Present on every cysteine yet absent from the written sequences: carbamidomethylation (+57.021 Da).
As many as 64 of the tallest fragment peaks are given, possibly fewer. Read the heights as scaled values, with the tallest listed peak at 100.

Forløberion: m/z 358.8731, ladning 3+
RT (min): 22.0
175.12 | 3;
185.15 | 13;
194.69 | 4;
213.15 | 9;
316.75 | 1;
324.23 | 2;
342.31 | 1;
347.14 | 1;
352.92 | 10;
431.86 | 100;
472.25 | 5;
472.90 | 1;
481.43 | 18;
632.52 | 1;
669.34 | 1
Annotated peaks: y3++ +LKK 194.69, y7++ 431.86, y8++ +V 481.43, b2 +IV 213.15, y8-H2O++ 472.25, a2 185.15, p-H2O+++ 352.92
Match: IVTEEDLKK
Estimated probability: 0.99
Molecular formula: C47H83N11O17
Monoisotopic mass: 1073.5968 Da
Precursor error: +0.6 ppm
Bonds covered: 3 of 8
Organism: Staphylococcus aureus
Observed mass: 1073.597 Da

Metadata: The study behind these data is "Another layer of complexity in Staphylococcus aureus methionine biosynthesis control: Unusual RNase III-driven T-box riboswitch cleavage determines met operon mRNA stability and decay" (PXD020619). Organism of origin: Staphylococcus aureus subsp. aureus str. Newman. Sample details: strain: Newman; material: cells; medium: chemically defined medium without methionine; treatment: methionine addition after methionine deprivation; dose: 10 mM methionine; time: 240 min after methionine addition; method: Orbitrap Elite, label-free. The proteins had been digested by trypsin. Note that fragmentation was by CID. Fragment m/z values are accurate only to about 0.5.